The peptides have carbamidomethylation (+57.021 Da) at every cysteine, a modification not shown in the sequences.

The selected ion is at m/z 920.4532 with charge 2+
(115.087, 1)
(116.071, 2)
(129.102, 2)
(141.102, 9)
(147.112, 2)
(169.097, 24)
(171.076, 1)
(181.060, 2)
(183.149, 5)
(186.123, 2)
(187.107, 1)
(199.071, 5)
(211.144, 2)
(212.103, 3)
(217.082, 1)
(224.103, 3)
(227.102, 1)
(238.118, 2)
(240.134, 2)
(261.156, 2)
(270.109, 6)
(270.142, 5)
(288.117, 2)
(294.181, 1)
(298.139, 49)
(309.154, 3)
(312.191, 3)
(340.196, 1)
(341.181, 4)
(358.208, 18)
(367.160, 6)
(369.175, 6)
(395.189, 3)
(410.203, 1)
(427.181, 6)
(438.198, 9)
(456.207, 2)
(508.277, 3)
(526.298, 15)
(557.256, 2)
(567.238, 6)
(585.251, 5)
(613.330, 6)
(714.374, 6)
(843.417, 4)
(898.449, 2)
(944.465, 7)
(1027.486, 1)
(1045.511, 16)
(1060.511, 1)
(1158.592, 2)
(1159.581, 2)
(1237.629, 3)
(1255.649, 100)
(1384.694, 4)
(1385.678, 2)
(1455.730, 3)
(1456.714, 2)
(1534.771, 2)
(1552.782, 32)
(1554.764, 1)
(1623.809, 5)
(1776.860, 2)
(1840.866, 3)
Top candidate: ESAPAEPITTETSPAPNK (prob. 99%)
Modifications: none
Elemental formula: C78H126N20O31
Monoisotopic mass: 1838.8898 Da
Mass error: +1.1 ppm
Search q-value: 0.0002
Stretches of unproven order: E1-S2, P14-A15
Peaks accounted for: y1 (147.112); y2 (261.156); y3 (358.208); y5 (526.298); y6 (613.330); y7 (714.374); y8 (843.417); y9 (944.465); y10 (1045.511); y11 (1158.592); y12 (1255.649); y13 (1384.694); y14 (1455.730); y15 (1552.782); y16 (1623.809); b2 (217.082); b3 (288.117); b5 (456.207); b6 (585.251); y1-H2O (129.102); y3-H2O (340.196); y3-NH3 (341.181); y10-H2O (1027.486); y12-H2O (1237.629); y15-H2O (1534.771); b2-H2O (199.071); b3-H2O (270.109); b4-H2O (367.160); b5-H2O (438.198); b6-H2O (567.238); a6 (557.256); int(AP-CO) (141.102); int(AP) (169.097); int(PI-CO) (183.149); int(PI) (211.144); int(PN) (212.103); int(EP) (227.102); int(APA) (240.134); int(PIT-H2O) (294.181); int(PAE) (298.139); int(PIT) (312.191); int(APAE) (369.175); int(PAEP) (395.189); int(PAEPI) (508.277)

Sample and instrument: The sample is from Danio rerio. Sample conditions: material: larval heads. Proteins were proteolysed with trypsin. Note that the instrument was Q Exactive. The peak lists were processed by MaxQuant, which moves fragments of known charge to their 1+ m/z.